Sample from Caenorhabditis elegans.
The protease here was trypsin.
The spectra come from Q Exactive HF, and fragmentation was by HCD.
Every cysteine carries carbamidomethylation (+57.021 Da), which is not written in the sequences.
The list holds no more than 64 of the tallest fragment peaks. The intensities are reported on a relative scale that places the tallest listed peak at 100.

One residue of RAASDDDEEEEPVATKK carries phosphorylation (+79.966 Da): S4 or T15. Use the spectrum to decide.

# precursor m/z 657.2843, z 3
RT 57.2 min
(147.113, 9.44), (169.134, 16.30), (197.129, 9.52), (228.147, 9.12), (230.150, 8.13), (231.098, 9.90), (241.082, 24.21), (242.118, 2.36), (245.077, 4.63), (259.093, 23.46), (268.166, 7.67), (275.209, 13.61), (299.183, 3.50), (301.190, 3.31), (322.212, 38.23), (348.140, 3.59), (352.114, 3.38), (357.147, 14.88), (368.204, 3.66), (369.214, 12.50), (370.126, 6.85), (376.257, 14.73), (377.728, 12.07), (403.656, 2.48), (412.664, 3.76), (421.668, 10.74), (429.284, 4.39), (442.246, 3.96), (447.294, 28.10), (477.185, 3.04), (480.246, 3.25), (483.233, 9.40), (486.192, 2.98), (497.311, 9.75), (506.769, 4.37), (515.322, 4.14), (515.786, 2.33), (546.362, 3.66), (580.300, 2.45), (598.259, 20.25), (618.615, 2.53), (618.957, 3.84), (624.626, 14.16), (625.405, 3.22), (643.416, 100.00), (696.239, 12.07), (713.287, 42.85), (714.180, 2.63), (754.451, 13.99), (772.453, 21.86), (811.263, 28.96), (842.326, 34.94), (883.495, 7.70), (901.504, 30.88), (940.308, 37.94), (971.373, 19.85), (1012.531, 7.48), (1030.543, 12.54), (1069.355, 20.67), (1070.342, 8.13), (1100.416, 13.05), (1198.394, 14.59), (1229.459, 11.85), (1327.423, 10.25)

The answer is S4, corresponding to RAAS[+79.9663]DDDEEEEPVATKK. Take y6²⁺ at 322.212, y6 at 643.416 and b8 at 940.308: this evidence fits S4 and not T15.

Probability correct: 0.99
What each peak is: y1 147.113 | int. PV-CO 169.134 | int. PV 197.129 | b2 228.147 | int. TK 230.150 | int. EE-CO 231.098 | int. EE-H2O 241.082 | b5-H3PO4²⁺ 242.118 | int. DE 245.077 | int. EE 259.093 | int. PVA 268.166 | y2 275.209 | b3 299.183 | int. ATK 301.190 | y6²⁺ 322.212 | b7-H3PO4²⁺ 357.147 | b4-H3PO4 368.204 | int. PVAT 369.214 | y3 376.257 | y7-H2O²⁺ 377.728 | b8-H3PO4²⁺ 421.668 | y4-H2O 429.284 | y8-H2O²⁺ 442.246 | y4 447.294 | b5-H3PO4 483.233 | b9-H3PO4²⁺ 486.192 | int. PVATK 497.311 | y9-H2O²⁺ 506.769 | y5 546.362 | y10²⁺ 580.300 | b6-H3PO4 598.259 | prec-H3PO4³⁺ 624.626 | y6-H2O 625.405 | y6 643.416 | b6 696.239 | b7-H3PO4 713.287 | y7-H2O 754.451 | y7 772.453 | b7 811.263 | b8-H3PO4 842.326 | y8-H2O 883.495 | y8 901.504 | b8 940.308 | b9-H3PO4 971.373 | y9-H2O 1012.531 | y9 1030.543 | b9 1069.355 | b10-H3PO4 1100.416 | b10 1198.394 | b11-H3PO4 1229.459 | b11 1327.423